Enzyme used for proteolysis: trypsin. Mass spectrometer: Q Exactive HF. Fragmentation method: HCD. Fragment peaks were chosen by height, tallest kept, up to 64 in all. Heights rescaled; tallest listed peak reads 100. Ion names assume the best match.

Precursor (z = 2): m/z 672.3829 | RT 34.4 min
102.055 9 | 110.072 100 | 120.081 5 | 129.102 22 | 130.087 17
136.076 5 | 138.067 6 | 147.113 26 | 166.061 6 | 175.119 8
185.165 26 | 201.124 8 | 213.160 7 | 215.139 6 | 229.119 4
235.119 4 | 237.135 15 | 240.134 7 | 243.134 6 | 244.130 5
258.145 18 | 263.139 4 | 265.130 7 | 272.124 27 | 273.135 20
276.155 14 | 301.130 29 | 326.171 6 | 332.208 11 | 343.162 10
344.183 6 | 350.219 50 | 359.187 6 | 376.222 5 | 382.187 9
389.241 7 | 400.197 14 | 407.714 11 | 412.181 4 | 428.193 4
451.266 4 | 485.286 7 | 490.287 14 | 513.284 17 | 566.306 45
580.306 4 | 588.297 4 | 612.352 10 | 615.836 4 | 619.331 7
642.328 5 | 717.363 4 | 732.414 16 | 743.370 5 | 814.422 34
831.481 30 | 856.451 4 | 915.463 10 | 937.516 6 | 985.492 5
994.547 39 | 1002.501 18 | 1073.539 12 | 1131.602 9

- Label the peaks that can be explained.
  102.055 (immonium E); 110.072 (immonium H); 129.102 (y(1)-18); 130.087 (y(1)-17); 136.076 (immonium Y); 147.113 (y(1)); 185.165 (a(2)); 213.160 (b(2)); 215.139 (TL internal); 237.135 (VH internal); 243.134 (IE internal); 258.145 (y(2)-18); 263.139 (YV internal); 273.135 (HY-28 internal); 276.155 (y(2)); 301.130 (HY internal); 326.171 (IET-18 internal); 332.208 (b(3)-18); 344.183 (IET internal); 350.219 (b(3)); 376.222 (YVI internal); 389.241 (y(3)); 400.197 (VHY internal); 485.286 (a(4)); 490.287 (y(4)); 513.284 (b(4)); 566.306 (y(9)^2+); 612.352 (b(5)); 615.836 (y(10)^2+); 619.331 (y(5)); 732.414 (y(6)); 831.481 (y(7)); 937.516 (b(8)-18); 994.547 (y(8)); 1131.602 (y(9))

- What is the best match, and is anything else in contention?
  IVHYVIETLEK (prob. 99%)

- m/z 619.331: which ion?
  Assignment for m/z 619.331: y(5), i.e. the last 5 residues (ETLEK), charge 1+.

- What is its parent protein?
  Titin (A0A480SN35), residues 21181 to 21191 (other genes whose proteins hold it: 18).

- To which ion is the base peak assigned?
  Identity of m/z 110.072: immonium H - the immonium ion of histidine.

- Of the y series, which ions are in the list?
  y1, y2, y3, y4, y5, y6, y7, y8, y9 and y10.